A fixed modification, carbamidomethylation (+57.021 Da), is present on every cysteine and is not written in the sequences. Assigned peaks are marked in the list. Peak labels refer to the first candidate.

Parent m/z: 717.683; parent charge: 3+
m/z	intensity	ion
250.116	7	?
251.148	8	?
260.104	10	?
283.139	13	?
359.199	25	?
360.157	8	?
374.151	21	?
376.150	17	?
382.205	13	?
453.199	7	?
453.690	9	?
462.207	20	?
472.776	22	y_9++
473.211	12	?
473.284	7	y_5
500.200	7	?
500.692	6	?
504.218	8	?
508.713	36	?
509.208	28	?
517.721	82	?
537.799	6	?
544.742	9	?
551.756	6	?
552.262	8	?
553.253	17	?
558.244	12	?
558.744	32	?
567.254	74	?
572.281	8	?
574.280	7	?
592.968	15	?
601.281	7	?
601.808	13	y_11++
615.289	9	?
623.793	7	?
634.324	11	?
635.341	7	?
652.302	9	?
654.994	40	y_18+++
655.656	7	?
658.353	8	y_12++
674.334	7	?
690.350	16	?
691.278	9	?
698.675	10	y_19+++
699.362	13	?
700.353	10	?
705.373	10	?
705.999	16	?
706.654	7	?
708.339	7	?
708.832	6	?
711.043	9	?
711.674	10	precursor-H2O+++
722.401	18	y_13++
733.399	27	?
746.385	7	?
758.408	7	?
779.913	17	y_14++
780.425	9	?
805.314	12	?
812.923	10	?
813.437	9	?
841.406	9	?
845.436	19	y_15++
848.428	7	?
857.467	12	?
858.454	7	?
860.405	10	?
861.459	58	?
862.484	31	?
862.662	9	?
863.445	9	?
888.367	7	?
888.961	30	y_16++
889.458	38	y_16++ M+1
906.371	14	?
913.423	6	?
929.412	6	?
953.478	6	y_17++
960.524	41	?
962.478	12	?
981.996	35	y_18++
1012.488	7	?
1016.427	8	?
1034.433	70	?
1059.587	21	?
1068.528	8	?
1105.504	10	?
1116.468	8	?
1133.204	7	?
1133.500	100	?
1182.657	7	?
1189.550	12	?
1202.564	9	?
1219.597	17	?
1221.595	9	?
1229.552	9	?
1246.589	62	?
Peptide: GMGESMDKLEEFRPAGLAGR
Certainty: fairly confident
Molecular formula: C90H147N27O30S2
Calculated monoisotopic mass: 2150.0249 Da
Source protein: Signal recognition particle protein (ffh, Q1D2W0)
Specificity: one end was not made by the enzyme

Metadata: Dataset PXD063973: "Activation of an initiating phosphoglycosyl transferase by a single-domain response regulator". The sample analysed here came from Myxococcus xanthus DK 1622. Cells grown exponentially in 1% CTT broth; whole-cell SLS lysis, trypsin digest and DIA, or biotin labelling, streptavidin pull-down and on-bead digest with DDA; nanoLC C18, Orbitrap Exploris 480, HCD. The sample: strain: DK1622 background; material: cells. Digestion was done with trypsin. Note that the data were acquired on Orbitrap Exploris 480 with HCD fragmentation.